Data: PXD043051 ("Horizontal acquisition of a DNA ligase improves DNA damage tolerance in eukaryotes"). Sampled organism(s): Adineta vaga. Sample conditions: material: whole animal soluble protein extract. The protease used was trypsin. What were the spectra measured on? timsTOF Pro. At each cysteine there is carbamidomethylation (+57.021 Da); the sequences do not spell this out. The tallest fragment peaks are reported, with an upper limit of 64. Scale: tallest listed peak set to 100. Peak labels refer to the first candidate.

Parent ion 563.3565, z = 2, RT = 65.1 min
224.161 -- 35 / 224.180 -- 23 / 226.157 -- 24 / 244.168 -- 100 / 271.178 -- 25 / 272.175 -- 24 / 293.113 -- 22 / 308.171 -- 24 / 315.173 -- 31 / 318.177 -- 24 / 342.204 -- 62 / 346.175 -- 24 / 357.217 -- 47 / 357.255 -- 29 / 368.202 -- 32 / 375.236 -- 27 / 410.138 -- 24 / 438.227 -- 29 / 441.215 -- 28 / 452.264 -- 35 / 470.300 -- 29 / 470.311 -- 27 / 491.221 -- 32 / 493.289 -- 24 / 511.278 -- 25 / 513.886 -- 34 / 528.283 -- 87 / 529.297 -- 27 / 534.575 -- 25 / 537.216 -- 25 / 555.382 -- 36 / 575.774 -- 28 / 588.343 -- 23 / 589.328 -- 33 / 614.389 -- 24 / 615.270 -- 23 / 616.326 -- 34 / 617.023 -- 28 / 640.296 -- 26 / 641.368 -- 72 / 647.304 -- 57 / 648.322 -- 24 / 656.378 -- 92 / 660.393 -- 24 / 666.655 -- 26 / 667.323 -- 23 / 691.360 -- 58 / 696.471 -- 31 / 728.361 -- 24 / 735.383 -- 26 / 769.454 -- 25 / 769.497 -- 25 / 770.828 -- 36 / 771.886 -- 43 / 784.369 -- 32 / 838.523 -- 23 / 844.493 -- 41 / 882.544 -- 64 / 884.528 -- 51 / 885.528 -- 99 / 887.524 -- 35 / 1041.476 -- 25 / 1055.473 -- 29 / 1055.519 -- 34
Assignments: y2 +PK at 244.168, y3 +L at 357.255, y6 +LWL at 769.497, y7 +D at 884.528, b3 +KID at 357.217, b4 +L at 470.300, b5 +W at 656.378, b6 +L at 769.454, b7 +L at 882.544, y2-18 at 226.157, int(IDL) at 342.204, int(IDLW) at 528.283
Possible peptides:
- KIDLWLLPK, probability 0.99
PTMs: none
Elemental formula: C56H92N12O12
Theoretical neutral mass: 1124.6958 Da
Error: +2.4 ppm
Stretches of unproven order: K1-I2, P8-K9